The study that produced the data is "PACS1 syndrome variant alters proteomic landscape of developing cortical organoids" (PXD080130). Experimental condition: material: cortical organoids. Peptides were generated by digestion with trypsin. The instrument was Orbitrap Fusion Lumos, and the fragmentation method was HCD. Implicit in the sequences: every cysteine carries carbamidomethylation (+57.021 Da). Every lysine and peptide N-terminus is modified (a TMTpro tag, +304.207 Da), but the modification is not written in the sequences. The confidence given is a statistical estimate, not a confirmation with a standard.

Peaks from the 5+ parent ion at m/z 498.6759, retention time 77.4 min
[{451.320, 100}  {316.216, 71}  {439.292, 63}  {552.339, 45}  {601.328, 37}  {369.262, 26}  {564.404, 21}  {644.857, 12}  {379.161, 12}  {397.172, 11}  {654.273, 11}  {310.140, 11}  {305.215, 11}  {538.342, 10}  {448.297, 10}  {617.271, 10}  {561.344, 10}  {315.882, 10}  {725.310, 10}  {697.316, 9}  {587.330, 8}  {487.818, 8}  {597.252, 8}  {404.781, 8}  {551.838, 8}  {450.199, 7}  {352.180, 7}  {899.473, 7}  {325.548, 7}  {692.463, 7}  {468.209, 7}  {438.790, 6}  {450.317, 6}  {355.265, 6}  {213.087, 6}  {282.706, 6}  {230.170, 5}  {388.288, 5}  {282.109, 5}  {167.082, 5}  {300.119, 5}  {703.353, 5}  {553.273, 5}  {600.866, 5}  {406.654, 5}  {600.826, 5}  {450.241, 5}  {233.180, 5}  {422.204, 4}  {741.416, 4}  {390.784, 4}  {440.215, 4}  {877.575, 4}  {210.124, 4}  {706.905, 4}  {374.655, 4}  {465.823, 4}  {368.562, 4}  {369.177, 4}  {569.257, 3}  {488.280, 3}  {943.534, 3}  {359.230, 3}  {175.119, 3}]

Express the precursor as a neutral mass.
Taking the proton mass 1.00728 off the m/z and then multiplying by 5 gives 2488.343 Da.

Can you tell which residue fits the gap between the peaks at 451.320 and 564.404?
Peak-to-peak difference 113.084; matches leucine or isoleucine (L/I), residue mass 113.084.

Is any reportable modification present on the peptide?
Yes, the peptide bears phosphorylation on S3.

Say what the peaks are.
  451.320 y1 +K
  564.404 y2 +L
  282.706 y2^2
  692.463 y4 +GA
  644.857 y10^2
  369.262 b1^2 +K
  404.781 b2^2 +A
  488.280 b3^2 +S[+79.9663]
  601.328 b5^2 +PE
  587.330 y9-H2O^2
  877.575 b3-H3PO4
  439.292 b3-H3PO4^2
  487.818 b4-H3PO4^2
  552.339 b5-H3PO4^2
  600.866 b6-H3PO4^2
  706.905 b8-H3PO4^2
  213.087 int PD
  282.109 int PDS-H2O
  300.119 int PDS
  310.140 int PPD
  397.172 int PPDS
  468.209 int PPDSA
  597.252 int PPDSAE
  305.215 tag ion

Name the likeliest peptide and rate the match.
KAS[+79.9663]PEPPDSAEGALK (confidence 99%)